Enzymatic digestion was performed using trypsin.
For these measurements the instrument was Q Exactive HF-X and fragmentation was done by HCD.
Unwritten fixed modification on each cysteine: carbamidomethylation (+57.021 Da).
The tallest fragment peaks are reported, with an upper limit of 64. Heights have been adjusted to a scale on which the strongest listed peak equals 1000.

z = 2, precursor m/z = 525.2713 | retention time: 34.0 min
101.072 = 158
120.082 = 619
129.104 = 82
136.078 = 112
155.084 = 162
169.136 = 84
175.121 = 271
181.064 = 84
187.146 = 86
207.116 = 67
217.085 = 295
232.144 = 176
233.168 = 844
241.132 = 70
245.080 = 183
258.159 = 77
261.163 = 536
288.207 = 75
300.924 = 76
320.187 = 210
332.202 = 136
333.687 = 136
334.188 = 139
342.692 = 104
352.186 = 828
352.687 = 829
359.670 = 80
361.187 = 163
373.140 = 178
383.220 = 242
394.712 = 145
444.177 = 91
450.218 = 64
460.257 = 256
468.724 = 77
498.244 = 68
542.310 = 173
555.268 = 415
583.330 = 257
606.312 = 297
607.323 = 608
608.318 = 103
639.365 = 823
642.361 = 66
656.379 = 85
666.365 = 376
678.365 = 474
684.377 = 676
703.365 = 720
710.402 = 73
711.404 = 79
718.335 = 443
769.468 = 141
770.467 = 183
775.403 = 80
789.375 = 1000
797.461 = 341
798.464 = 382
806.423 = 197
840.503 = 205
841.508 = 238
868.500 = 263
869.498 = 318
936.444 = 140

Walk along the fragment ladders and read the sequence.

The precursor m/z of 525.2713 at charge 2+ translates to a neutral mass of 1048.528 Da.

Here is the y series, read from the C-terminus and starting from water plus a proton (19.018):
y1 175.121: +156.103 = R
y3 383.220: +208.099 = possibly A + H
y4 498.244: +115.024 = D
y5 555.268: +57.024 = G
y6 718.335: +163.067 = Y
y7 789.375: +71.040 = A
y8 936.444: +147.069 = F
What remains between the final y ion and the whole peptide (MH+)? 113.09 = L/I

b series, N-terminal residue first, counted from a proton (1.007):
b2 261.163: +260.156 = possibly F + L/I
b3 332.202: +71.039 = A

These singly charged ions give only part of the sequence: LFAYGD{208.099}R. Read L as L or I.

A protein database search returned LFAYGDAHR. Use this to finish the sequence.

208.099: AH, 208.096 by calculation
Calculated mass 1048.509 Da; observed 1048.528 Da.

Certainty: 99%
Identified fragments: [(120.082, "imm. F"), (136.078, "imm. Y"), (175.121, "y1"), (233.168, "a2"), (261.163, "b2"), (332.202, "b3"), (359.670, "y6++"), (383.220, "y3"), (468.724, "y8++"), (498.244, "y4"), (555.268, "y5"), (718.335, "y6"), (789.375, "y7"), (936.444, "y8")]
Probable co-eluting peptide: TRPVETLAPGVM[+15.9949]QR (3+), giving b2 258.159, y3 450.218, b5 583.330, y5 606.312, b6 684.377, y6 703.365, b7 797.461, b8 868.500